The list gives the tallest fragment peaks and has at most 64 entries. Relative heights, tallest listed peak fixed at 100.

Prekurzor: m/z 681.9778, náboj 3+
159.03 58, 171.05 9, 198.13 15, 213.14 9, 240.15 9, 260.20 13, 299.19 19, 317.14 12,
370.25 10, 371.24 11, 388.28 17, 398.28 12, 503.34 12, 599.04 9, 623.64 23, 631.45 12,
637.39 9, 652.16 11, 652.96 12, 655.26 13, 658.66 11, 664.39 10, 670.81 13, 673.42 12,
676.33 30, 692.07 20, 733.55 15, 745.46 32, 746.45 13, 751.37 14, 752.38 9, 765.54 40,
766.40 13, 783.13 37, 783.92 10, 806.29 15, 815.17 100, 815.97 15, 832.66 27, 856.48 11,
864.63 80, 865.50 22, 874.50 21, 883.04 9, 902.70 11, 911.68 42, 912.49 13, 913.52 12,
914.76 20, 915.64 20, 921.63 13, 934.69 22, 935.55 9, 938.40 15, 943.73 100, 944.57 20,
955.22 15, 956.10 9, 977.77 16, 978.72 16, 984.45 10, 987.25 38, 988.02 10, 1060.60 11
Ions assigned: nothing assigned
Putative peptide: not identified
Observed mass: 2042.912 Da

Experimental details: Experimental condition: organism: Ruminiclostridium cellulolyticum + Desulfovibrio vulgaris + Methanospirillum hungatei + Methanosaeta concilii; strain: H10 + Hildenborough + JF-1 + GP6; material: cells (quad-culture cell pellet); medium: modified VM medium with 10 g/L cellulose. Protease used: trypsin. MS2 spectra: HCD, acquired on LTQ Orbitrap Elite. The fragment scans are low resolution (about ±0.5 m/z).